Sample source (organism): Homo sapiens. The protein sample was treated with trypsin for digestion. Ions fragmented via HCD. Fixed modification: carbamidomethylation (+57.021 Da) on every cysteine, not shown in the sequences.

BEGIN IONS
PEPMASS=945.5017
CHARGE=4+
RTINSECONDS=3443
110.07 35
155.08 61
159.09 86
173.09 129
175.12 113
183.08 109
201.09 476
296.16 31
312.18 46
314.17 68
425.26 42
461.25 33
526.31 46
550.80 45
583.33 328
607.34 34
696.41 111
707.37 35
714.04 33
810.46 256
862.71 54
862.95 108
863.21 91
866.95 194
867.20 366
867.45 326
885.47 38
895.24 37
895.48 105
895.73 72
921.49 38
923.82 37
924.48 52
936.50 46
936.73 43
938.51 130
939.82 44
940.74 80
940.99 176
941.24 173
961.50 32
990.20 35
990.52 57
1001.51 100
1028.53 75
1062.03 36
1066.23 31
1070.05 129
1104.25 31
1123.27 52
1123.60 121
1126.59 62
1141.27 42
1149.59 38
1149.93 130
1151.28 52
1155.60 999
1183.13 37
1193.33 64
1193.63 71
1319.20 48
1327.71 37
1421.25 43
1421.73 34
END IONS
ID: EALPGSGQARFSVLLLHGIRFSSETWQNLGTLHR selected as M+1
ID confidence: fairly confident
Modifications: none; Monoisotopic mass: 3776.9863 Da; Bonds covered: 17 of 33; Protein: Putative protein-lysine deacylase ABHD14B (ABHD14B, Q96IU4); Residues: 23-56; Neutral mass: 3777.978 Da (M+1 peak); Order not shown by the fragments: E1-A2, S6-L14, G18-T25
Matched peaks:
- y1, 175.12
- y2, 312.18
- y3, 425.26
- y4, 526.31
- y5, 583.33
- y6, 696.41
- y7, 810.46
- y8, 938.51
- y17^2, 1001.51
- y18^2, 1070.05
- y19^2, 1126.59
- y20^2, 1183.13
- y29^3, 1104.25
- y30^3, 1123.27
- b2, 201.09
- b3, 314.17
- b14^2, 707.37
- b25^2, 1327.71
- b25^3, 885.47
- y8-NH3, 921.49
- y8-NH3^2, 461.25
- b2-H2O, 183.08
- b3-H2O, 296.16
- b25-NH3^2, 1319.20
- a2, 173.09
- precursor-H2O^4, 940.74
- precursor-NH3^4, 940.99
- internal PG, 155.08
- imm(H), 110.07
- imm(W), 159.09
- precursor-NH3^4 isotope, 941.24
- y30^3 isotope, 1123.60